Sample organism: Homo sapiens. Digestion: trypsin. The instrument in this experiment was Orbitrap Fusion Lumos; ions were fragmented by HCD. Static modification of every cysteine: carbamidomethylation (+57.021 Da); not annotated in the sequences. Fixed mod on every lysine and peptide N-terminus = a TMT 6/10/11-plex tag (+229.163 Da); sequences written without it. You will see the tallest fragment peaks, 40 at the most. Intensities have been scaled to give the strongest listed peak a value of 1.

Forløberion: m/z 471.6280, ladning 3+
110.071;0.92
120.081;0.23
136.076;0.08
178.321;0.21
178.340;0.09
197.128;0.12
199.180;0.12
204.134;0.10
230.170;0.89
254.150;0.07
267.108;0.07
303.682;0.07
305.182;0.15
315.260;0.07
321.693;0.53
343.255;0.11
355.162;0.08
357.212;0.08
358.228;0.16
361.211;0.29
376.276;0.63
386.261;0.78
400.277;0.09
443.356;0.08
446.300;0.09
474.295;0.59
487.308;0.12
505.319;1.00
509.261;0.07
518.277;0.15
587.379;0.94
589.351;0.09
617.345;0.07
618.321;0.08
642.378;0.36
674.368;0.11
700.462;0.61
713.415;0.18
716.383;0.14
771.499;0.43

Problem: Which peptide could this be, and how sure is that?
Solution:
- MILLAHEK	very strong

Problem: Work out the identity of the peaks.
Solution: 110.071 immonium H, 230.170 tag ion, 267.108 int. HE, 321.693 y3^2+, 357.212 y4^2+, 361.211 b1, 376.276 y1, 446.300 a2, 474.295 b2, 487.308 y2-H2O, 505.319 y2, 587.379 b3, 642.378 y3, 700.462 b4, 713.415 y4, 771.499 b5

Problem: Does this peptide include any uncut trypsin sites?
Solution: No site was missed.

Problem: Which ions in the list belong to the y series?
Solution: y1, y2, y3 and y4.